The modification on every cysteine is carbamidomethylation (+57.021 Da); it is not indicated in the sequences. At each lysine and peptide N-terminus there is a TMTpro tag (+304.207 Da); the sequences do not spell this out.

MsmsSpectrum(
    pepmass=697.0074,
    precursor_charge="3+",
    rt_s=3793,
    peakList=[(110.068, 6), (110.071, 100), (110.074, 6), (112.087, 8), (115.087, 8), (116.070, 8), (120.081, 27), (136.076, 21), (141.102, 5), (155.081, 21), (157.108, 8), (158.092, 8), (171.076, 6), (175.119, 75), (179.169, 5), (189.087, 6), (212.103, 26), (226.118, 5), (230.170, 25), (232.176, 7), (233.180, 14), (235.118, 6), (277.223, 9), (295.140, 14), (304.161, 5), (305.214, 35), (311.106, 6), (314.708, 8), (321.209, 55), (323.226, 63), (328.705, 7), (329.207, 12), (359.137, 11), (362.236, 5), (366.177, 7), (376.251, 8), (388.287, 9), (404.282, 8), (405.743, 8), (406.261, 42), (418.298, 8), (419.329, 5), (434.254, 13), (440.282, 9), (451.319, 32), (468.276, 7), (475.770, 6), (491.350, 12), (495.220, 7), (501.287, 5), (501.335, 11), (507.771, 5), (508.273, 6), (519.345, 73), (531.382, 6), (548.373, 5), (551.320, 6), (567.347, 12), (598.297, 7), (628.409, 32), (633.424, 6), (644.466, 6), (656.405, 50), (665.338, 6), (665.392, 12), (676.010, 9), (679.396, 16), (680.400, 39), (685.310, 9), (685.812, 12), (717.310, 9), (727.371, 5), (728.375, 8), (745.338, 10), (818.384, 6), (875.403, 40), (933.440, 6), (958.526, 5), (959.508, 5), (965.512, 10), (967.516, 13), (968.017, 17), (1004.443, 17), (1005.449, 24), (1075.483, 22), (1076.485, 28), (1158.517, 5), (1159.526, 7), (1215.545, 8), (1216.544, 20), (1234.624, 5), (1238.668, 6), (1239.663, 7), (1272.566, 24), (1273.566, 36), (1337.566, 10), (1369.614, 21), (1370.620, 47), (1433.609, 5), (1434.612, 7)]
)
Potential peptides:
- TLHPGGM[+15.9949]AEGGYFFER (confidence 99%)
Molecular formula: C88[13C]7H138N22[15N]2O27S; Mass error: -2.7 ppm; Cleavages seen: 13 of 15; From protein: Cell migration-inducing and hyaluronan-binding protein (CEMIP, Q8WUJ3); Stretches of unproven order: P4-G5, G11-Y12
Ions assigned: 110.071 [H immonium]; 175.119 [y1+]; 519.345 [b2+]; 656.405 [b3+]; 406.261 [b1+]; 875.403 [y7+]; 1273.566 [y12-CH4SO+ 13C]; 305.214 [tag ion]; 628.409 [a3+]; 1076.485 [y9+ 13C]; 120.081 [F immonium]; 212.103 [int PGG]; 1272.566 [y12-CH4SO+]; 1075.483 [y9+]; 136.076 [Y immonium]; 1369.614 [y13-CH4SO+]; 1004.443 [y8+]; 434.254 [b6++]; 685.812 [y13-CH4SO++ 13C]; 491.350 [a2+]; 501.335 [b2-H2O+]; 359.137 [int PGGM[+15.9949]]; 717.310 [y13++]; 685.310 [y13-CH4SO++]; 158.092 [y1-NH3+]; 157.108 [y1-H2O+]; 405.743 [b5++]; 1215.545 [y11-CH4SO+]; 112.087 [R-NH3 immonium]; 328.705 [b3++]; 1434.612 [y13+ 13C]; 1159.526 [y10-CH4SO+ 13C]; 598.297 [y4+]; 508.273 [b7++ 13C]; 818.384 [y6+]; 226.118 [y3++]; 1158.517 [y10-CH4SO+]; 304.161 [y2+]; 507.771 [b7++]; 1433.609 [y13+]

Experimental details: Sample from Homo sapiens. The digestion used trypsin. Acquired on Orbitrap Exploris 480 with HCD.